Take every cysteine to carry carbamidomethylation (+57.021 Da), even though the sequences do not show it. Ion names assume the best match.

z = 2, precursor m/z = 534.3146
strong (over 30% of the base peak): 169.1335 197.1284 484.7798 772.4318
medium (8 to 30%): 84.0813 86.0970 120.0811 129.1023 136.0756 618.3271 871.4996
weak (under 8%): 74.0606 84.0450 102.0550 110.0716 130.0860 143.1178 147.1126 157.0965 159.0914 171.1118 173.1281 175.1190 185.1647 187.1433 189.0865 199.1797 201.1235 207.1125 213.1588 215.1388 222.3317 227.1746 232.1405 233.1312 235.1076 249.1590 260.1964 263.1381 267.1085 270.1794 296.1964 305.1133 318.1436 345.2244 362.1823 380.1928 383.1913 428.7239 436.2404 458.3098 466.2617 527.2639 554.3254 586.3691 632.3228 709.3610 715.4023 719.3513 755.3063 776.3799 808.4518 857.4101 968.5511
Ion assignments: 175.1190 = y1 +R; 232.1405 = y2 +G; 345.2244 = y3 +L; 458.3098 = y4 +I; 586.3691 = y5 +Q; 772.4318 = y7 +GE; 871.4996 = y8 +V; 968.5511 = y9 +P; 484.7798 = y9^2; 197.1284 = b2 +VP; 296.1964 = b3 +V; 169.1335 = a2; 129.1023 = internal-VG-CO; 143.1178 = internal-LG-CO; 157.0965 = internal-VG; 171.1118 = internal-LG; 199.1797 = internal-IL-CO; 227.1746 = internal-IL; 383.1913 = internal-PVGE; 84.0450 = imm E-H2O; 86.0970 = imm L/I; 102.0550 = imm E
Matches: {"VPVGEQILGR": 0.99}
PTMs: none; Calculated mass: 1066.6135 Da; Explained intensity: 65%; Protein's organism: Psylliodes chrysocephalus

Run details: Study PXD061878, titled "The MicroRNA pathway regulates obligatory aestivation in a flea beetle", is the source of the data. Sample from Psylliodes chrysocephalus. Sample details: material: whole body, adult females (pool of 4). The sample was digested using trypsin. MS2 spectra: HCD, acquired on Q Exactive.